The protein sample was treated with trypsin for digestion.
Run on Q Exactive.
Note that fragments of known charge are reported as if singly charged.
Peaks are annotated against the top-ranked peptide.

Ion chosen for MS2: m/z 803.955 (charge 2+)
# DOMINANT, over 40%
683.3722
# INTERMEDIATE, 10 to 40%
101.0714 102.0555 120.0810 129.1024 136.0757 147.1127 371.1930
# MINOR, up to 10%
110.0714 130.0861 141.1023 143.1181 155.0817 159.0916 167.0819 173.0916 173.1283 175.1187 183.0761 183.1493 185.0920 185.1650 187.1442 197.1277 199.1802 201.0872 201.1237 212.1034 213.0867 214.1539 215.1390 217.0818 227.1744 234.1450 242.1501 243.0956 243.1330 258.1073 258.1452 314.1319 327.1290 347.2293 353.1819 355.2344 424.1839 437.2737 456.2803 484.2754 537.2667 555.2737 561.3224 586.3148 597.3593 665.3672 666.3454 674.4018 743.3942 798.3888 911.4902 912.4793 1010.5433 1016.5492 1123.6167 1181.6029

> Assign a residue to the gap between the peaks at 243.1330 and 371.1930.
A difference of 128.0600 is observed; it matches glutamine (Q), residue mass 128.0586.

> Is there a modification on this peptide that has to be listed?
Negative.

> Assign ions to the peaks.
101.07  imm. Q
102.06  imm. E
129.10  y(1)-H2O
130.09  y(1)-NH3
147.11  y(1)
185.09  int(DP-CO)
199.18  int(IL-CO)
212.10  int(PN)
213.09  int(DP)
214.15  int(QI-CO)
215.14  a(2)
227.17  int(IL)
242.15  int(QI)
243.13  b(2)
258.11  int(EQ)
327.13  int(PND)
353.18  b(3)-H2O
355.23  int(QIL)
371.19  b(3)
424.18  int(DPPN)
456.28  a(4)
484.28  b(4)
537.27  int(PPNDL)
586.31  y(5)
597.36  b(5)
665.37  y(6)-H2O
666.35  y(6)-NH3
683.37  y(6)
798.39  y(7)
911.49  y(8)
1010.54  y(9)
1123.62  y(10)

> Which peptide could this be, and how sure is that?
LEQILVLDPPNDLK (confidence 99%)

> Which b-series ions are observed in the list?
b2, b3, b4 and b5.

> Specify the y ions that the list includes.
y1, y5, y6, y7, y8, y9 and y10.